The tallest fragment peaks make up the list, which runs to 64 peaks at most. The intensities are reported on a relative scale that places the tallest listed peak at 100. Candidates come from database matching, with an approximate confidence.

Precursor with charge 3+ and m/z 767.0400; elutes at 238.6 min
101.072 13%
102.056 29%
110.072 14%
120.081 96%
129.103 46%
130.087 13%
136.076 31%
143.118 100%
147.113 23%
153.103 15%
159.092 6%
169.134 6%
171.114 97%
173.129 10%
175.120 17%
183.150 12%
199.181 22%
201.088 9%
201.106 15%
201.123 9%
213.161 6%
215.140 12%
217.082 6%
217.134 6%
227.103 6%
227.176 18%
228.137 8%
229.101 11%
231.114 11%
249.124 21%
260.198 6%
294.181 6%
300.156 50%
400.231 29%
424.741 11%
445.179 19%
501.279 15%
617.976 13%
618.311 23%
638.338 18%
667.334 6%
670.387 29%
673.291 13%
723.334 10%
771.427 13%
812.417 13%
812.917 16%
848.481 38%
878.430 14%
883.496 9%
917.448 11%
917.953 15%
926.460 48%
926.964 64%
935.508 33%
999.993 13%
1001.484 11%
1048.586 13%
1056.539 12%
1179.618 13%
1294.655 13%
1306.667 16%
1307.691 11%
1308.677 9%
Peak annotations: 175.120 = y1, 400.231 = y3, 501.279 = y4, 638.338 = y5, 848.481 = y7, 424.741 = y7++, 935.508 = y8, 1048.586 = y9, 1294.655 = y11, 812.417 = y14++, 926.460 = y16++, 999.993 = y17++, 171.114 = b2, 300.156 = b3, 917.448 = y16-H2O++, 917.953 = y16-NH3++, 153.103 = b2-H2O, 143.118 = a2, 173.129 = int(LS-CO), 201.106 = int(PM-CO), 201.123 = int(LS), 217.082 = int(TD), 229.101 = int(PM), 445.179 = int(PMTD), 673.291 = int(PMTDLD), 101.072 = Q immonium, 102.056 = E immonium, 110.072 = H immonium, 120.081 = F immonium, 812.917 = y14++ 13C, 926.964 = y16++ 13C
Proposed peptide: GLEFPMTDLDMLSPIHTPQR isolated at M+1
How sure: probable
Modified residues: none | Elemental formula: C101H160N26O31S2 | Monoisotopic mass: 2297.1184 Da | Matched intensity: 66% | Backbone bonds with an ion: 12 of 19 | Organism: Homo sapiens | Precursor neutral mass: 2298.098 Da (M+1 peak) | Residues whose order the peaks leave open: G1-L2, P5-M6, T7-L9, D10-M11, P14-I15, P18-Q19

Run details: The biological source of the sample is Homo sapiens. Sample details: material: cells; extract: HLA class I bound peptides (immunoprecipitation); fraction: SCX fraction 2. Fragmentation was carried out by HCD.